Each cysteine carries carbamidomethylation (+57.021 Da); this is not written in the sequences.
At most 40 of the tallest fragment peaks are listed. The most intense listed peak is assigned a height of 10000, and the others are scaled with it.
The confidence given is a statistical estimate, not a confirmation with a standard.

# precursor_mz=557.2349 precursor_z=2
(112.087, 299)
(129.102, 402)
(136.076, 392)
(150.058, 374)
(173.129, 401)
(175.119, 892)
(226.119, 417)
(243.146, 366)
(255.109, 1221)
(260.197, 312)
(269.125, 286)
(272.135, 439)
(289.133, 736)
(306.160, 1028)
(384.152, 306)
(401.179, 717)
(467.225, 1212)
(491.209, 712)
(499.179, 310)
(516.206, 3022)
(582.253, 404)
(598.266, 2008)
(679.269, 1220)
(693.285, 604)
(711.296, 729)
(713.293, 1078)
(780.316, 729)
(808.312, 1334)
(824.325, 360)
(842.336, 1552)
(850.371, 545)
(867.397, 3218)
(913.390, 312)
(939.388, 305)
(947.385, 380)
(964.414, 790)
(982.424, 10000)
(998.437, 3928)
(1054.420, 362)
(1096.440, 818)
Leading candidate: DREDYERM [0.99]
Modifications: none
Chemical formula: C44H68N14O18S
Precursor error: -0.4 ppm
Bonds covered: 7 of 7
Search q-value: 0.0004
Source protein: Large ribosomal subunit protein uL16 (rpl-10L, Q09533)
Protein positions: 177-184
Peptide ends: one end was not made by the enzyme
Order taken from the database: none
Identified fragments: 112.087 [Imm-R-NH3], 136.076 [Imm-Y], 150.058 [y1], 255.109 [b2-NH3], 272.135 [b2], 289.133 [y2-NH3], 306.160 [y2], 384.152 [b3-NH3], 401.179 [b3], 491.209 [y7-NH3 2+], 499.179 [b4-NH3], 516.206 [b4], 598.266 [y4], 679.269 [b5], 713.293 [y5], 780.316 [a6], 808.312 [b6], 824.325 [y6-H2O], 842.336 [y6], 947.385 [b7-NH3], 964.414 [b7], 998.437 [y7]

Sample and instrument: organism=Caenorhabditis elegans. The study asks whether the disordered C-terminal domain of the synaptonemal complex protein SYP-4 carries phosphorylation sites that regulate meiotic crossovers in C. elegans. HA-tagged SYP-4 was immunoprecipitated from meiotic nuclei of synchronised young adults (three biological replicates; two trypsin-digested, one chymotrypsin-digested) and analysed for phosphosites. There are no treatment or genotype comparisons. Experimental condition: strain: syp-4::ha(ie29); gfp::cosa-1(meIs8); genotype: HA-tagged SYP-4, GFP-tagged COSA-1; material: meiotic nuclei from germline; time: young adult (48 hours after L1); medium: peptone-enriched nematode growth medium with E. coli OP50; treatment: bait: anti-HA antibody (SYP-4::HA); extract: anti-HA immunoprecipitation, in-gel digestion. The digesting enzyme was chymotrypsin.